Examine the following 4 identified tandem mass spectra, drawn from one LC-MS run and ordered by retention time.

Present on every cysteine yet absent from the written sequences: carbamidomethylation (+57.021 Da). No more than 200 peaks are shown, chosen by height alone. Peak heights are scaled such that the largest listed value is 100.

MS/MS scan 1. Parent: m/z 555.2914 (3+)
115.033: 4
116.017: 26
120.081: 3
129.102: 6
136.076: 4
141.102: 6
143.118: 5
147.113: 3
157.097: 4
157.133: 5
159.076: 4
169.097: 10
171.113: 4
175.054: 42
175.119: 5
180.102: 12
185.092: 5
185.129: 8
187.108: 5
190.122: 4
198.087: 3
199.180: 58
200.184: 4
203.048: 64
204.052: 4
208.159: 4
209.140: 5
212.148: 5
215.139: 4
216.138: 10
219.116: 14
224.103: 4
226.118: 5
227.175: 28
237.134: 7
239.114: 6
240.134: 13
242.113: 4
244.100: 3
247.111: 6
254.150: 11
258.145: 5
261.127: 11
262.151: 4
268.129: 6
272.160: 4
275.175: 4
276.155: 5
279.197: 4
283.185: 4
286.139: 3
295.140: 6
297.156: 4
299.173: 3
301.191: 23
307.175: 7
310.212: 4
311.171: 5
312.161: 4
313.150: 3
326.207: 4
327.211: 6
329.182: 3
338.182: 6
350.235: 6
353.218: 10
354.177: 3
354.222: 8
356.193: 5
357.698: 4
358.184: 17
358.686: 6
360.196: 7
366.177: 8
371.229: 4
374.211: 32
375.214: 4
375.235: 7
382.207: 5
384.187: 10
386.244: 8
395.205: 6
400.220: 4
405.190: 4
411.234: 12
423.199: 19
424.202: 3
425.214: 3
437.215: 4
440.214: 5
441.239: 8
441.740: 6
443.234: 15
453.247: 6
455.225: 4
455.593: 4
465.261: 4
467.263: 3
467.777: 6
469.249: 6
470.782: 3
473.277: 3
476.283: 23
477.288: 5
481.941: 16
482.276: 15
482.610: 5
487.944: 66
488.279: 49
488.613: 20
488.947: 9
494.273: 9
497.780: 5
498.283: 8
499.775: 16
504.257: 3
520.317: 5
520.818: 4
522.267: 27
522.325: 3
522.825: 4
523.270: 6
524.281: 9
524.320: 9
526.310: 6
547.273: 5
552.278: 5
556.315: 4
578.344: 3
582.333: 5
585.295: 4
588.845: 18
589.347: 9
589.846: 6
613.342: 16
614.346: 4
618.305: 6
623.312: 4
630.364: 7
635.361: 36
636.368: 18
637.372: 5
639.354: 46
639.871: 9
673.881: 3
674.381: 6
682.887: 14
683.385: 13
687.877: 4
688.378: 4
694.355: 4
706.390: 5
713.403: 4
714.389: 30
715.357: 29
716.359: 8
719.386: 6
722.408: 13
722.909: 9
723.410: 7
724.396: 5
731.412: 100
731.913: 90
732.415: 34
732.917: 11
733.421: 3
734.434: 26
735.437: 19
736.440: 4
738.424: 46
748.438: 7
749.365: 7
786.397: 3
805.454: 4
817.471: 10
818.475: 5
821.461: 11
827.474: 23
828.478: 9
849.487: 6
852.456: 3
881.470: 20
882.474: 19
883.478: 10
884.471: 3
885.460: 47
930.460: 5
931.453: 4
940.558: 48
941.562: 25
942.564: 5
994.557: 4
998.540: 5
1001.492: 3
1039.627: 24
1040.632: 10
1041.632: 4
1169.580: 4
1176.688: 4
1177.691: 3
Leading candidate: [+42.0106]-CPSTHVLLTHTISR
Match confidence: 0.99
Ion assignments: y13^2 = 731.412, y13^2 M+1 = 731.913, y13^3 = 487.944, b1 = 203.048, y13^3 M+1 = 488.279, y8 = 940.558, a1 = 175.054, y13^2 M+2 = 732.415, y6 = 714.389, internal PSTHV = 522.267, y8 M+1 = 941.562, y9 = 1039.627, y7 = 827.474, y4 = 476.283, y13^3 M+2 = 488.613, internal PSTH = 423.199, y10^2 = 588.845, y5 = 613.342, y12^2 = 682.887, y12^2 M+1 = 683.385, y13-18^2 = 722.408, y13^2 M+3 = 732.917, y9 M+1 = 1040.632, y13-18^2 M+1 = 722.909, y7 M+1 = 828.478, y10^2 M+1 = 589.347, y13^3 M+3 = 488.947, y11-18^2 = 630.364, y13-18^2 M+2 = 723.410, y3 = 375.235, y5^2 = 307.175, internal LTHT = 453.247, internal PST-18 = 268.129, internal THV = 338.182, internal PSTHV M+1 = 523.270, y10^2 M+2 = 589.846, y8 M+2 = 942.564, y1 = 175.119, y9^2 = 520.317, y4 M+1 = 477.288, y9 M+2 = 1041.632, b1 M+1 = 204.052, y5 M+1 = 614.346, y6^2 = 357.698, y10 = 1176.688, y2 = 262.151, y9^2 M+1 = 520.818, y12^3 = 455.593, internal PST = 286.139, internal PSTH M+1 = 424.202, y12-18^2 = 673.881, y10 M+1 = 1177.691, internal STHV = 425.214, y8^2 = 470.782

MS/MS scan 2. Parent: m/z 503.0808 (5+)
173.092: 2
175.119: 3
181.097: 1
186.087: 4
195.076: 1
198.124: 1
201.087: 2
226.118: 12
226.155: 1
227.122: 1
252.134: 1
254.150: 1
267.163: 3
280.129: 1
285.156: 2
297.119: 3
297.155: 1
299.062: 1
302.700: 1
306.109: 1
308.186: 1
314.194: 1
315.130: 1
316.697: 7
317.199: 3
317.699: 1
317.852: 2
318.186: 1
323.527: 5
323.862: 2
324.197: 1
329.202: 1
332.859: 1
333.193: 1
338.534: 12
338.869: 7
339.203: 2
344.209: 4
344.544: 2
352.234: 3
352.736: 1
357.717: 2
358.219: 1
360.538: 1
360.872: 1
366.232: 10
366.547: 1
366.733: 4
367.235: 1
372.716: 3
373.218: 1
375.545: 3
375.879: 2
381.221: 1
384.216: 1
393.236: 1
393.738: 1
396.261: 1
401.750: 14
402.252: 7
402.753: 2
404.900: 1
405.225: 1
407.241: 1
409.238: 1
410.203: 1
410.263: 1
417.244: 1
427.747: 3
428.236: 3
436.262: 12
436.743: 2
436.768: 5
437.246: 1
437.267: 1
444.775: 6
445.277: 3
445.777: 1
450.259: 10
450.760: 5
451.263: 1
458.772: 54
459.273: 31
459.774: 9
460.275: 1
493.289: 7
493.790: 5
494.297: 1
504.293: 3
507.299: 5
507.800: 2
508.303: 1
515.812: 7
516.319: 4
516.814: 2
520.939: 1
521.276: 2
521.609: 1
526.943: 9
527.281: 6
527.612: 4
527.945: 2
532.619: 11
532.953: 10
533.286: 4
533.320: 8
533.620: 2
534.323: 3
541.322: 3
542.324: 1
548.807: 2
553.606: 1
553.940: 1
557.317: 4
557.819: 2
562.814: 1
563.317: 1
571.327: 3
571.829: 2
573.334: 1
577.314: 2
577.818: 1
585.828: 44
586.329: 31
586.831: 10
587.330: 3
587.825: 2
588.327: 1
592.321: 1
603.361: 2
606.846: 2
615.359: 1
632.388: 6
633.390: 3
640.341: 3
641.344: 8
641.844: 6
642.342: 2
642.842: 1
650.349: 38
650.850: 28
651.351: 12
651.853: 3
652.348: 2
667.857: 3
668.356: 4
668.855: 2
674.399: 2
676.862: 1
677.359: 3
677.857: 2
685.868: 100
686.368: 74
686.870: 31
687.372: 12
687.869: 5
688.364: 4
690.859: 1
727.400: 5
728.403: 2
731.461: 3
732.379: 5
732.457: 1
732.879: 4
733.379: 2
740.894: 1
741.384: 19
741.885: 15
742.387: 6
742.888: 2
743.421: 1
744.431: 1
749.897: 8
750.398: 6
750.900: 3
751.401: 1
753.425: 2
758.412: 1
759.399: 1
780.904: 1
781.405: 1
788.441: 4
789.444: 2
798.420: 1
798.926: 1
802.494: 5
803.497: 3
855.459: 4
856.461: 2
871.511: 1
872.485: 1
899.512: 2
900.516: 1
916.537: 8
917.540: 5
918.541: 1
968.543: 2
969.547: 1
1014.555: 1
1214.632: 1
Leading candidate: KPVAHVVANPQAEGQLQWLNRR
Match confidence: 0.99
Ion assignments: y11^2 = 685.868, y11^2 M+1 = 686.368, b9^2 = 458.772, y9^2 = 585.828, y10^2 = 650.349, b9^2 M+1 = 459.273, y11^2 M+2 = 686.870, y9^2 M+1 = 586.329, y10^2 M+1 = 650.850, y12-17^2 = 741.384, y12-17^2 M+1 = 741.885, b8^2 = 401.750, y10^2 M+2 = 651.351, internal PQ = 226.118, y11^2 M+3 = 687.372, b10^3 = 338.534, y13^3 = 532.619, y13^3 M+1 = 532.953, b7^2 = 366.232, y9^2 M+2 = 586.831, b9-17^2 = 450.259, b9^2 M+2 = 459.774, b9 = 916.537, y10-18^2 = 641.344, y12^2 = 749.897, b5 = 533.320, b10^3 M+1 = 338.869, y7^2 = 493.289, b6^2 = 316.697, b8^2 M+1 = 402.252, b6 = 632.388, y12^2 M+1 = 750.398, y12-17^2 M+2 = 742.387, y10-18^2 M+1 = 641.844, b10^2 = 507.299, y5-17 = 727.400, b9-17^2 M+1 = 450.760, b9 M+1 = 917.540, b8 = 802.494, y7^2 M+1 = 493.790, y8^2 = 557.317, y13^3 M+2 = 533.286, b7^2 M+1 = 366.733, internal AN = 186.087, b11^2 = 571.327, y10^2 M+3 = 651.853, y11-17^2 = 677.359, y5^2 = 372.716, y9^2 M+3 = 587.330, b5 M+1 = 534.323, y4-17 = 541.322, b7 = 731.461, y12^2 M+2 = 750.900, internal EGQ-18 = 297.119, y3-17 = 428.236, b8 M+1 = 803.497, b6^2 M+1 = 317.199, y1 = 175.119, b6 M+1 = 633.390, b5^2 = 267.163, internal PVAHV = 504.293, y10-18^2 M+2 = 642.342, b10^2 M+1 = 507.800, b9-17 = 899.512, y7-17 = 968.543, y8^2 M+1 = 557.819, y12-17^2 M+3 = 742.888, b10^3 M+2 = 339.203, y11-17^2 M+1 = 677.857, internal AE = 201.087, internal PVAHVV = 603.361, b8^2 M+2 = 402.753, b11^2 M+1 = 571.829, b12^2 = 606.846, y9-17^2 = 577.314, y5-17 M+1 = 728.403, y13^3 M+3 = 533.620, internal VAN = 285.156, y6^2 = 436.743, b7-17^2 = 357.717, y8-17^2 = 548.807, internal AE-28 = 173.092, internal PVAH = 405.225, y6^2 M+1 = 437.246, y11-18^2 = 676.862, y9-17^2 M+1 = 577.818, internal PQ M+1 = 227.122, b9^2 M+3 = 460.275, y12-18^2 = 740.894, internal PQA = 297.155, b8-17^2 = 393.236, b6-17 = 615.359, b9-17^2 M+2 = 451.263, internal PQ-28 = 198.124, y12^2 M+3 = 751.401, b6-17^2 = 308.186, y13^2 M+1 = 798.926, internal EGQ = 315.130, b11^3 = 381.221, b9 M+2 = 918.541, y7-17 M+1 = 969.547, y10-18^2 M+3 = 642.842, b4 = 396.261, y13^2 = 798.420, b7-17^2 M+1 = 358.219, b9-17 M+1 = 900.516, b8-17^2 M+1 = 393.738, y2-17 = 314.194, b7^2 M+2 = 367.235, y5^2 M+1 = 373.218, b10^2 M+2 = 508.303, b11-17^2 = 562.814, y4-17 M+1 = 542.324, y6 = 872.485, b12^3 = 404.900, b2 = 226.155, internal VAHV = 407.241, b6^2 M+2 = 317.699, b11-17^2 M+1 = 563.317

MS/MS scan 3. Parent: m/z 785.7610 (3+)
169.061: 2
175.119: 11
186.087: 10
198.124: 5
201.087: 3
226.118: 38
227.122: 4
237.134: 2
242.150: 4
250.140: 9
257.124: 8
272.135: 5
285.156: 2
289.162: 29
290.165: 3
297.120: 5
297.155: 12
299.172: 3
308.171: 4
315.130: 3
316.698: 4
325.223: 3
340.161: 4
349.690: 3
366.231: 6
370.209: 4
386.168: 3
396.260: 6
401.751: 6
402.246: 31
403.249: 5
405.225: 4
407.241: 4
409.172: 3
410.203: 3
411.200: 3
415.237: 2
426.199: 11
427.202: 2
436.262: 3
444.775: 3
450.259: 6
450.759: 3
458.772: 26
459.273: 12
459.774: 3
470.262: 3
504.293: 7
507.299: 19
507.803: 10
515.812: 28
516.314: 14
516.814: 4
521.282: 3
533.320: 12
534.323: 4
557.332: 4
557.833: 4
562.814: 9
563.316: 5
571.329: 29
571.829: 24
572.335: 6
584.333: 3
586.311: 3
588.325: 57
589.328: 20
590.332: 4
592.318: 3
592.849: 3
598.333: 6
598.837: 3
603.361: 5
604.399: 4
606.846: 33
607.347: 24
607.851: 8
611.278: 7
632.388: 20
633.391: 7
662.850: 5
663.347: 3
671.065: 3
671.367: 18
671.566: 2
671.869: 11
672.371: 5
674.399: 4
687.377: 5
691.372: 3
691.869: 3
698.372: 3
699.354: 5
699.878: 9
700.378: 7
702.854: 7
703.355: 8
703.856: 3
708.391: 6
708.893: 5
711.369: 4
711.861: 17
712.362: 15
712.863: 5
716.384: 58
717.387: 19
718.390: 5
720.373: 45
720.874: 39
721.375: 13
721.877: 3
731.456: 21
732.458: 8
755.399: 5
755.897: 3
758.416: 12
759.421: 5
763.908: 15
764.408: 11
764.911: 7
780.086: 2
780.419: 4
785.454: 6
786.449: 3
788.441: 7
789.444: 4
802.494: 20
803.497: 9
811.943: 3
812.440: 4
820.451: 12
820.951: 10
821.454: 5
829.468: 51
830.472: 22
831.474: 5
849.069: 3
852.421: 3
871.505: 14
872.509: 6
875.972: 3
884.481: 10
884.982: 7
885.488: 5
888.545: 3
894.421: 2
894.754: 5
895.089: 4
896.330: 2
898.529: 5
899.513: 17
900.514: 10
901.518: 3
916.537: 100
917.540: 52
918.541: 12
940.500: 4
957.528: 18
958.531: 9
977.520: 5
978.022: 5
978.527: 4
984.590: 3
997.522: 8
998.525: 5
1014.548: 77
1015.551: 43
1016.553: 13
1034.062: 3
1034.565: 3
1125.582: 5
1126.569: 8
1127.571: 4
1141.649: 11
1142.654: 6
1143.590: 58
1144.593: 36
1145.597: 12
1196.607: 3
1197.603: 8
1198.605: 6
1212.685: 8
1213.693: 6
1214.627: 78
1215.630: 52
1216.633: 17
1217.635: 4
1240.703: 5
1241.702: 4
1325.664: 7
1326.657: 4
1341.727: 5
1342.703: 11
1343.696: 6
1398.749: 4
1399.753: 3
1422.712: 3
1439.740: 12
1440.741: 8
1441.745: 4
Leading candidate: KPVAHVVANPQAEGQLQWLNR
Match confidence: 0.99
Ion assignments: b9 = 916.537, y10 = 1214.627, y8 = 1014.548, y5 = 716.384, y9 = 1143.590, y4 = 588.325, b9 M+1 = 917.540, y10 M+1 = 1215.630, y6 = 829.468, y12^2 = 720.373, y8 M+1 = 1015.551, y12^2 M+1 = 720.874, internal PQ = 226.118, y9 M+1 = 1144.593, b12^2 = 606.846, y3 = 402.246, y2 = 289.162, b11^2 = 571.329, b9^2 = 458.772, b12^2 M+1 = 607.347, b11^2 M+1 = 571.829, y6 M+1 = 830.472, b7 = 731.456, b8 = 802.494, b6 = 632.388, y4 M+1 = 589.328, b10^2 = 507.299, y5 M+1 = 717.387, b13^2 = 671.367, y7 = 957.528, b9-17 = 899.513, y10 M+2 = 1216.633, y12-17^2 = 711.861, y12-17^2 M+1 = 712.362, b15^2 = 763.908, y12^2 M+2 = 721.375, y8 M+2 = 1016.553, b5 = 533.320, b16^2 = 820.451, internal PQA = 297.155, b9 M+2 = 918.541, b9^2 M+1 = 459.273, y9 M+2 = 1145.597, y12 = 1439.740, b15^2 M+1 = 764.408, b13^2 M+1 = 671.869, y1 = 175.119, internal PQAE = 426.199, b11 = 1141.649, b9-17 M+1 = 900.514, b10^2 M+1 = 507.803, internal AN = 186.087, b16^2 M+1 = 820.951, b17^2 = 884.481, b14^2 = 699.878, b8 M+1 = 803.497, y7 M+1 = 958.531, b11-17^2 = 562.814, b12 = 1212.685, y10-17 = 1197.603, y8-17 = 997.522, y12 M+1 = 1440.741, b12^2 M+2 = 607.851, y9-17 = 1126.569, b7 M+1 = 732.458, internal PQAEGQ = 611.278, b17^2 M+1 = 884.982, y11-17 = 1325.664, b6 M+1 = 633.391, b14^2 M+1 = 700.378, internal PVAHV = 504.293, b15^2 M+2 = 764.911, b11 M+1 = 1142.654, b12 M+1 = 1213.693, b7^2 = 366.231, y10-17 M+1 = 1198.605, b9-17^2 = 450.259, b11^2 M+2 = 572.335, b8^2 = 401.751, b12-17^2 = 598.333, b4 = 396.260, y12-17^2 M+2 = 712.863, b13-17^2 = 662.850, y8-17 M+1 = 998.525, internal PQ-28 = 198.124, b13 = 1341.727, internal PVAHVV = 603.361, b11-17^2 M+1 = 563.316, y5-17 = 699.354, b16^2 M+2 = 821.454, y9-18 = 1125.582, y6 M+2 = 831.474, b15-17^2 = 755.399, y2-17 = 272.135, y3 M+1 = 403.249, internal EGQ-18 = 297.120, b17^2 M+2 = 885.488, b9-18 = 898.529, y5 M+2 = 718.390, b18^2 M+1 = 978.022, b13^2 M+2 = 672.371, b18^2 = 977.520, y6-17 = 812.440, b5 M+1 = 534.323, y12-18^2 = 711.369, internal QLQ = 370.209, y11-17 M+1 = 1326.657, y12 M+2 = 1441.745, internal PVAH = 405.225, internal NPQ = 340.161, y7-17 = 940.500, internal QL = 242.150, b6^2 = 316.698, internal VAH = 308.171, internal PQ M+1 = 227.122, y9-17 M+1 = 1127.571, y10 M+3 = 1217.635, b18^2 M+2 = 978.527, prec-17^3 M+1 = 780.419, y4 M+2 = 590.332, internal VAHV = 407.241, b14 = 1398.749, b16-17^2 = 811.943, b12-17^2 M+1 = 598.837, b17-17^2 = 875.972, b15-17^2 M+1 = 755.897, b9^2 M+2 = 459.774, b9-17^2 M+1 = 450.759, y12-17 = 1422.712, y12^2 M+3 = 721.877, y2 M+1 = 290.165, internal ANPQ = 411.200, b13-17^2 M+1 = 663.347, b3 = 325.223, internal AE = 201.087, a9 = 888.545, b14-17^2 = 691.372, b19^2 M+1 = 1034.565, b19^2 = 1034.062, internal QAEG = 386.168, b14-17^2 M+1 = 691.869, internal GQL = 299.172, y10-18 = 1196.607, b9-17 M+2 = 901.518, internal EGQ = 315.130, b14 M+1 = 1399.753, y6^2 = 415.237, prec-17^3 = 780.086, internal HV = 237.134, internal VAN = 285.156, internal PQAE M+1 = 427.202

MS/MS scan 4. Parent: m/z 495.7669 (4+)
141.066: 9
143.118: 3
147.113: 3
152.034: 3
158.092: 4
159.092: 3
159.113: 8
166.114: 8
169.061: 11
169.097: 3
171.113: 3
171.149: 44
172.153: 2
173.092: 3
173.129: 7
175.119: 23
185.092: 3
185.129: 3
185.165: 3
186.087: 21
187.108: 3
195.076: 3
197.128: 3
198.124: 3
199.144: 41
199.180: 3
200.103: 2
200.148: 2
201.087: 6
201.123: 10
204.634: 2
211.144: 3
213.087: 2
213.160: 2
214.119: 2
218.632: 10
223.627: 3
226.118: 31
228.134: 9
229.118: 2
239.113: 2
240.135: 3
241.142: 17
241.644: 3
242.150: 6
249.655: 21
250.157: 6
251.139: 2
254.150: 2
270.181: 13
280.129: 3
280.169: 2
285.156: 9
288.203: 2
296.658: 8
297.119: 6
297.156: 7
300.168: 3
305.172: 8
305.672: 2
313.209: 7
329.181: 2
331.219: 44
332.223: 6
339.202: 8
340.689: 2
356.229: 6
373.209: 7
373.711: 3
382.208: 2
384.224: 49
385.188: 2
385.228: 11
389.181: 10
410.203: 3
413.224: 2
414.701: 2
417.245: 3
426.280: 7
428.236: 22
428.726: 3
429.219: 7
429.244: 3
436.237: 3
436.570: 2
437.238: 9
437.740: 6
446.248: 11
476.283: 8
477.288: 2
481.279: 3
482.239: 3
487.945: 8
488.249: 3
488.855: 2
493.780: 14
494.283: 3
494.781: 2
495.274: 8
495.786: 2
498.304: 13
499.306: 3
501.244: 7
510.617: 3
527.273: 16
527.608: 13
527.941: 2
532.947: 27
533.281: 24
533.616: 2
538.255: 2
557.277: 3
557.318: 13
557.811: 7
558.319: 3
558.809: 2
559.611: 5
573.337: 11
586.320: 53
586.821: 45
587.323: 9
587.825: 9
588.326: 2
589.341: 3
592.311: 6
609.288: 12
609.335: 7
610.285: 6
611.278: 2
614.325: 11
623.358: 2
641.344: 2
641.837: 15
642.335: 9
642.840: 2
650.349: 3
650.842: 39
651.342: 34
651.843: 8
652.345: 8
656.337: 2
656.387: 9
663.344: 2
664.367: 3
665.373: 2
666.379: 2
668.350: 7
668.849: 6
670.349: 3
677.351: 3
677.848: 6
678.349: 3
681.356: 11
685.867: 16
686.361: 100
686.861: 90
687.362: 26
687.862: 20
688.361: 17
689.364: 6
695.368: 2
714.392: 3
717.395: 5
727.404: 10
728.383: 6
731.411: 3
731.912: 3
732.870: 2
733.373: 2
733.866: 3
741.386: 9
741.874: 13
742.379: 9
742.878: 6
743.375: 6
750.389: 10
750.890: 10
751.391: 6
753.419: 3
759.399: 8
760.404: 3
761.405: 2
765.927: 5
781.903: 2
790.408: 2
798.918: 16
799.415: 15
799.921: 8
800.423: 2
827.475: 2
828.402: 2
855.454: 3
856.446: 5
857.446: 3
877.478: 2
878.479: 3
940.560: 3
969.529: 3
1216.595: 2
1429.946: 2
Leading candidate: VVANPQAEGQLQWLN[+0.9840]RR
Match confidence: 0.99
Ion assignments: y11^2 = 686.361, y11^2 M+1 = 686.861, y9^2 = 586.320, b4 = 384.224, y9^2 M+1 = 586.821, a2 = 171.149, y2 = 331.219, b2 = 199.144, y10^2 = 650.842, y10^2 M+1 = 651.342, internal PQ = 226.118, y13^3 = 532.947, y11^2 M+2 = 687.362, y13^3 M+1 = 533.281, y1 = 175.119, y3-18 = 428.236, internal AN = 186.087, y11^2 M+3 = 687.862, y13^2 = 798.918, y13^2 M+1 = 799.415, y10-18^2 = 641.837, y7^2 = 493.780, y12-17^2 = 741.874, b3 = 270.181, b4 M+1 = 385.228, y3 = 446.248, y12^2 M+1 = 750.890, internal LN[+0.9840]-28 = 201.123, y12^2 = 750.389, y9^2 M+3 = 587.825, y9^2 M+2 = 587.323, y12-17^2 M+1 = 742.379, y6^2 = 437.238, y10-18^2 M+1 = 642.335, internal VAN = 285.156, y12-18^2 = 741.386, y10^2 M+2 = 651.843, y2^2 = 166.114, y13^2 M+2 = 799.921, y10^2 M+3 = 652.345, y8^2 = 557.811, y3-17 = 429.219, y2-18 = 313.209, b6 = 609.335, y5^2 = 373.209, internal PQA = 297.156, internal QL = 242.150, y5-17 = 728.383, y12-17^2 M+2 = 742.878, b6-17 = 592.311, internal AE = 201.087, y12-17^2 M+3 = 743.375, y12^2 M+2 = 751.391, a4 = 356.229, y6^2 M+1 = 437.740, y2 M+1 = 332.223, y11-17^2 = 677.848, y6-17 = 856.446, y1-17 = 158.092, y6-17^2 = 428.726, y7^2 M+1 = 494.283, internal PQ-28 = 198.124, imm W = 159.092, y6-17 M+1 = 857.446, y3^2 = 223.627, internal VA = 171.113, internal AE-28 = 173.092, y11-18^2 = 677.351, y11-17^2 M+1 = 678.349, b5 = 481.279, y5^2 M+1 = 373.711, internal VA-28 = 143.118, y7-17 = 969.529, internal WL = 300.168, b2 M+1 = 200.148, internal QA = 200.103, b7-17 = 663.344, y13-17^2 = 790.408, y10-18^2 M+2 = 642.840, internal LN[+0.9840] = 229.118, a2 M+1 = 172.153, y4^2 = 280.169, y13^2 M+3 = 800.423, internal PQAEGQ = 611.278, y13^3 M+2 = 533.616, internal VANP = 382.208, y7^2 M+2 = 494.781

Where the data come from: Biological source: Homo sapiens. Sample details: strain: A549; material: cells; treatment: TNF-alpha; extract: FLAG-TNF receptor complex pull-down, in-gel digestion; method: SILAC labelling; fraction: 8. MS2 fragmentation method: HCD.